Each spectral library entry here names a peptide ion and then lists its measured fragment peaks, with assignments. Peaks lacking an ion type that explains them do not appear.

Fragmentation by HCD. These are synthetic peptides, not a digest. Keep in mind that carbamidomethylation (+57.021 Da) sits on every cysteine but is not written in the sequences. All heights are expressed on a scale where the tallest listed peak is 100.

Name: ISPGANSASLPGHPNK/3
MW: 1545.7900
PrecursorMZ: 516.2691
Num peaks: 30
173.128 16 a(2)
201.123 21 b(2)
325.173 20 y(6)++
340.160 2 int(PGAN)
358.207 8 y(3)
381.715 2 y(7)++
425.231 1 y(8)++
427.193 2 int(PGANS)
449.564 100 y(14)+++
478.575 8 y(15)+++
498.230 2 int(PGANSA)
510.267 1 parent-H2O+++
510.598 2 parent-NH3+++
552.287 2 y(5)
561.286 2 y(11)++
596.806 2 y(12)++
625.316 7 y(13)++
649.340 35 y(6)
664.837 3 y(14)-H2O++
665.332 5 y(14)-NH3++
673.842 96 y(14)++
680.333 3 b(8)-H2O
681.323 1 b(8)-NH3
698.345 3 b(8)
717.358 16 y(15)++
762.425 2 y(7)
767.364 2 b(9)-H2O
785.373 2 b(9)
849.455 6 y(8)
920.495 2 y(9)
Confidence in the match: 99%